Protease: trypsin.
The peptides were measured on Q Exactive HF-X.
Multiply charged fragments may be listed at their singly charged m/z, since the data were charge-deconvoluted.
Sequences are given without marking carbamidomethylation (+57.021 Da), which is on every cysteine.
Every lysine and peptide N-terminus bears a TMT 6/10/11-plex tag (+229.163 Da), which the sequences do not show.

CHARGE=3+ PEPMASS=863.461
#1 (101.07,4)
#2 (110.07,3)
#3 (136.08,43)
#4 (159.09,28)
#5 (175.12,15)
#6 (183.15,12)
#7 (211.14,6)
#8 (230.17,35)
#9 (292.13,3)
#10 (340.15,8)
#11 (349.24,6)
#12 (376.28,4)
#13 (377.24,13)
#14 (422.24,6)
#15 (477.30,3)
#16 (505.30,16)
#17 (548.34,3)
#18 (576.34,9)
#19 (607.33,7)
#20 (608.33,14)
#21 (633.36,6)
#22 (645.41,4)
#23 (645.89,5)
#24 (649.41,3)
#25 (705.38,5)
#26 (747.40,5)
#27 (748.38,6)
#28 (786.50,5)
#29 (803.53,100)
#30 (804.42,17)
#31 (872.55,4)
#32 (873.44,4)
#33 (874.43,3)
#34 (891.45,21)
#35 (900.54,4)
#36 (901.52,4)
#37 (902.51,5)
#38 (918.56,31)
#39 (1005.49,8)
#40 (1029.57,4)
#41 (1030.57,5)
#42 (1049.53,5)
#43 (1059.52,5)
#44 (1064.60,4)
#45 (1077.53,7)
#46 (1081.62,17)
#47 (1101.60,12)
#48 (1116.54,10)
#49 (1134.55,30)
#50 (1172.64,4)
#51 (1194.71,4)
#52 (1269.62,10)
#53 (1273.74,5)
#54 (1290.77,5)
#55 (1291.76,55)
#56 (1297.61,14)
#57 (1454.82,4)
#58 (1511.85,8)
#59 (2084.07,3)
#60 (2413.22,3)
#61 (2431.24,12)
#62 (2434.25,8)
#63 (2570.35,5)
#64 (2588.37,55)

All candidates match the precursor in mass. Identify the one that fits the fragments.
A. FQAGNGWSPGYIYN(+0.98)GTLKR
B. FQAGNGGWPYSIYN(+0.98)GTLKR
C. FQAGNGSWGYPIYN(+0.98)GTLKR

FQAGNGSWGYPIYN(+0.98)GTLKR, choice C. Looking at matched b and y ions, we get 14 for A, 12 for B and 19 for C.

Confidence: 0.99
Identified fragments: {"y5": 803.53, "precursor": 2588.37, "y9": 1291.76, "imm. Y": 136.08, "intact tag": 230.17, "y6": 918.56, "b9": 1134.55, "imm. W": 159.09, "b7": 891.45, "y7": 1081.62, "b6": 804.42, "b2": 505.30, "y1": 175.12, "b10": 1297.61, "b1": 377.24, "int(PI-CO)": 183.15, "a10": 1269.62, "b9-H2O": 1116.54, "b3": 576.34, "y11": 1511.85, "b8": 1077.53, "a1": 349.24, "int(PI)": 211.14, "b4": 633.36, "y5-NH3": 786.50, "b5": 747.40, "y9-H2O": 1273.74, "b8-H2O": 1059.52, "a8": 1049.53, "y10": 1454.82, "y7-NH3": 1064.60, "imm. Q": 101.07, "b7-H2O": 873.44, "y8": 1194.71, "y6-H2O": 900.54, "b7-NH3": 874.43, "a3": 548.34, "a2": 477.30, "y17": 2084.07}